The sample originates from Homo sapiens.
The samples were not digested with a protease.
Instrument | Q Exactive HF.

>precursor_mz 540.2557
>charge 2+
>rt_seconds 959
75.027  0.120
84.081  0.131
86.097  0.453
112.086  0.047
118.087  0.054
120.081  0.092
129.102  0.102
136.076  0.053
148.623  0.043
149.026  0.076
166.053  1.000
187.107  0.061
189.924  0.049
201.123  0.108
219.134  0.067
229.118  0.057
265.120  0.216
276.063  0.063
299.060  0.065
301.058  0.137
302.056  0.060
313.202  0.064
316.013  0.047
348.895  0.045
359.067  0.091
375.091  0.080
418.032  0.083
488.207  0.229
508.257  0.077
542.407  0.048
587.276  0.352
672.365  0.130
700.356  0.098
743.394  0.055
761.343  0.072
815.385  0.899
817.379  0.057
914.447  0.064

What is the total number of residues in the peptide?
It contains 9 residues.

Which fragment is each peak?
86.097 L/I immonium, 112.086 R-NH3 immonium, 166.053 y1, 201.123 y2-CH4SO, 229.118 int(ID), 265.120 y2, 488.207 b4, 508.257 parent-CH4SO++, 587.276 b5, 672.365 a6, 700.356 b6, 815.385 b7, 914.447 b8

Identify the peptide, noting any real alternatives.
  RESDVIDVM[+15.9949] (prob. 0.99)

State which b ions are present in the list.
b4, b5, b6, b7 and b8.

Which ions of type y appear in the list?
y1 and y2.